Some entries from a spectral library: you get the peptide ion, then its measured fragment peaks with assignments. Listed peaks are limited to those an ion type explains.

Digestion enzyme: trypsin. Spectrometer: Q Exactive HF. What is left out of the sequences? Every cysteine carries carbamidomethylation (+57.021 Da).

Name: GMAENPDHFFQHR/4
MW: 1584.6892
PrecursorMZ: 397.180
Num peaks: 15
110.072 43 imm H
120.081 100 imm F
158.092 7 y1-NH3
161.074 38 a2
173.092 44 internal AE-CO
175.118 51 y1
189.068 9 b2
201.086 25 internal AE
312.178 7 y2
436.219 37 y6^2
440.237 7 y3
542.254 10 y8^2
587.300 31 y4
734.369 34 y5
871.426 26 y6
Probability correct: 0.99

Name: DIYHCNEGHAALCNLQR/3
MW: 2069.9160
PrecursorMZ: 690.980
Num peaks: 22
175.119 45 y1
201.123 91 a2
229.118 23 b2
303.175 9 y2
461.147 9 internal CNEG
529.237 10 b4
530.307 16 y4
563.722 35 b9^2
599.233 12 b10^2
634.752 10 b11^2
673.299 10 y5-NH3
689.265 9 b5
763.338 10 y13-NH3^2
771.848 21 y13^2
803.423 54 y6
840.376 22 y14^2
874.457 100 y7
921.895 9 y15^2
932.346 9 b7
945.492 91 y8
989.374 44 b8
1139.579 18 y10
Probability correct: 0.99

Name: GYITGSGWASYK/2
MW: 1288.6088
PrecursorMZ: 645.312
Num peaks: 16
129.102 45 y1-H2O
130.086 21 y1-NH3
136.076 97 imm Y
147.113 48 y1
159.091 26 imm W
193.097 100 a2
221.092 60 b2
310.176 17 y2
334.175 8 b3
359.193 73 internal ITGS
397.208 30 y3
468.245 26 y4
711.344 10 y6
798.379 11 y7
855.397 40 y8
956.447 44 y9
Probability correct: 0.99

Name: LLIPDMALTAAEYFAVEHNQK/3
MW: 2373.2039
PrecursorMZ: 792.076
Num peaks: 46
173.092 3 internal TA
183.148 4 internal IP-CO
185.091 9 internal PD-CO
185.127 8 internal AL
187.143 3 internal LT-CO
197.128 5 internal LT-H2O
199.180 95 a2
201.086 8 internal AE
201.123 10 internal VE-CO
203.085 2 internal MA
211.143 8 internal IP
213.087 43 internal PD
215.138 4 internal LT
219.114 2 internal FA
227.175 100 b2
229.117 4 internal VE
247.075 2 internal DM
252.108 3 internal HN
258.143 4 y2-NH3
268.164 4 internal ALT-H2O
286.175 3 internal ALT
316.167 3 internal MAL
318.111 7 internal DMA
326.169 12 internal IPD
340.258 2 b3
344.127 33 internal PDM
389.214 10 y3
413.218 2 y7^2
415.164 32 internal PDMA
509.242 4 y4-NH3
526.272 22 y4
528.246 16 internal PDMAL
637.301 4 y5-H2O
655.314 29 y5
754.384 24 y6
825.416 24 y7
955.473 2 y8-NH3
972.491 20 y8
1017.973 3 y18^2
1135.539 18 y9
1247.555 3 y10-NH3
1264.597 14 y10
1335.630 21 y11
1406.674 17 y12
1507.713 22 y13
1620.774 4 y14
Probability correct: 0.99

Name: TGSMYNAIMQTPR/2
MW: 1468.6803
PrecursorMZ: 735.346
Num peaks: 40
104.053 28 imm M
131.081 7 a2
136.075 100 imm Y
158.092 5 y1-NH3
159.076 32 b2
175.119 20 y1
186.086 9 internal NA
191.084 9 internal SM-CO
218.113 6 a3
219.079 5 internal SM
228.097 41 b3-H2O
246.108 69 b3
255.144 20 y2-NH3
260.105 4 internal MQ
267.116 12 internal MY-CO
272.171 31 y2
278.114 10 internal YN
295.108 4 internal MY
299.172 11 internal NAI
349.151 16 a4
356.191 5 y3-NH3
359.138 12 b4-H2O
361.155 4 internal MQT
373.221 18 y3
377.148 6 b4
409.156 5 internal MYN
480.191 2 internal MYNA
484.252 5 y4-NH3
501.278 19 y4
522.200 5 b5-H2O
540.213 4 b5
615.288 4 y5-NH3
632.317 77 y5
637.224 8 b6-NH3
725.289 5 b7
745.401 65 y6
816.438 60 y7
930.481 87 y8
1093.542 68 y9
1224.582 12 y10
Probability correct: 0.99